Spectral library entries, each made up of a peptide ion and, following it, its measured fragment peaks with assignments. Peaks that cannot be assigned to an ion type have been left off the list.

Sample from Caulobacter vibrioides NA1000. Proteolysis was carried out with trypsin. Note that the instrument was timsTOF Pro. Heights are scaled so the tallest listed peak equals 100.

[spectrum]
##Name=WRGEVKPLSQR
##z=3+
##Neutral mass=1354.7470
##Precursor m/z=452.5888
#mass/charge	rel. int. (%)	ion
300.677	10	y5²⁺
369.704	9	b6-H2O²⁺
373.186	10	y3-NH3
390.210	12	y3
427.240	5	b7²⁺
501.260	25	a4
503.289	44	y4
512.232	22	b4-NH3
529.251	75	b4
585.333	5	y10²⁺
600.323	49	a5
600.346	100	y5
628.317	39	b5
756.418	15	b6
Assignment confidence: 99%

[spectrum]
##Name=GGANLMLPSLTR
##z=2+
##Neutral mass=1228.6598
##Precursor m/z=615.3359
#mass/charge	rel. int. (%)	ion
228.133	2	int(NL)
276.167	2	y2
283.102	2	b4-NH3
300.126	3	b4
385.218	9	a5
396.193	13	b5-NH3
413.211	16	b5
476.280	4	y4
516.260	2	a6
527.224	11	b6-NH3
544.261	13	b6
573.335	100	y5
606.826	3	prec-NH3²⁺
607.328	5	prec-NH3²⁺ M+1
640.312	4	b7-NH3
657.337	3	b7
686.418	53	y6
817.461	63	y7
930.542	10	y8
1055.560	2	b11
Assignment confidence: 99%

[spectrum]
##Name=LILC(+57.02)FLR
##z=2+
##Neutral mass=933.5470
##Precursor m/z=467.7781
#mass/charge	rel. int. (%)	ion
233.167	2	int(FL-CO)
261.162	2	int(FL)
274.122	2	int(LC(+57.02))
288.205	2	y2
340.258	1	b3
387.207	1	int(ILC(+57.02))
418.245	5	y3-NH3
421.188	3	int(LC(+57.02)F)
435.273	6	y3
577.292	2	y4-H2O
595.303	40	y4
691.358	2	y5-NH3
708.384	100	y5
821.473	18	y6
Assignment confidence: 99%